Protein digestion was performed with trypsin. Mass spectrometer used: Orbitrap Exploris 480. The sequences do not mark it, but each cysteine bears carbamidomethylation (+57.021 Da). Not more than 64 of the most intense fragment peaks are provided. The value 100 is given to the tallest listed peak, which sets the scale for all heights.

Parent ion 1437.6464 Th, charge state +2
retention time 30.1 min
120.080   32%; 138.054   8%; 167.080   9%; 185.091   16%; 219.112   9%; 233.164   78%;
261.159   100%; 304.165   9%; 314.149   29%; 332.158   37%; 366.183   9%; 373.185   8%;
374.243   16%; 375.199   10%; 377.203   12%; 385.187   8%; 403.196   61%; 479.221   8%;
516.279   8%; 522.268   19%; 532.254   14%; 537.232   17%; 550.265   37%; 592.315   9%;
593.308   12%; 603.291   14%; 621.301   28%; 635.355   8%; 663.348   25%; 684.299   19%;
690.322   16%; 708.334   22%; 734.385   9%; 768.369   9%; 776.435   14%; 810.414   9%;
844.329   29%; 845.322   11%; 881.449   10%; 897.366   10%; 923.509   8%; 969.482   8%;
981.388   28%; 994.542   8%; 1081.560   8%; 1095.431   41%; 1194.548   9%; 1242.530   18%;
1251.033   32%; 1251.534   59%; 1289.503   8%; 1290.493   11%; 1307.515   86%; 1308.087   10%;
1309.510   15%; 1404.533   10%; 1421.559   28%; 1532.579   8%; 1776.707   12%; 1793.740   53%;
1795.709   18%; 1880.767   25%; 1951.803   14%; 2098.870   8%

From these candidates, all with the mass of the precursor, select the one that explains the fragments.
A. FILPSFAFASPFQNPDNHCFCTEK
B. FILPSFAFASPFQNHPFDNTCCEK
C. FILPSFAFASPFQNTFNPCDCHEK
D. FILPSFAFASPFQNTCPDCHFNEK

Selected: A, FILPSFAFASPFQNPDNHCFCTEK. Matched b and y ion counts: 20 for A, 14 for B, 14 for C and 14 for D.

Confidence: probable
Fragment matches:
* 261.159 = b2
* 1307.515 = y10
* 233.164 = a2
* 403.196 = int PSFA
* 1251.534 = y21++ isotope
* 1793.740 = y14
* 1095.431 = y8
* 550.265 = int PSFAF
* 332.158 = int PSF
* 1251.033 = y21++
* 120.080 = imm. F
* 844.329 = y6
* 314.149 = int PSF-H2O
* 981.388 = y7
* 621.301 = int PSFAFA
* 1421.559 = y11
* 1880.767 = y15
* 684.299 = y5
* 1242.530 = y21-NH3++
* 537.232 = y4
* 185.091 = int PS
* 374.243 = b3
* 776.435 = b7
* 1951.803 = y16
* 377.203 = y3
* 1776.707 = y14-NH3
* 1290.493 = y10-NH3
* 897.366 = y14++
* 1404.533 = y11-NH3
* 167.080 = int PS-H2O
* 366.183 = int FAF
* 219.112 = int FA
* 1532.579 = y12-NH3
* 2098.870 = y17
* 994.542 = b9
* 1081.560 = b10
* 1289.503 = y10-H2O
* 373.185 = int PFQ
* 923.509 = b8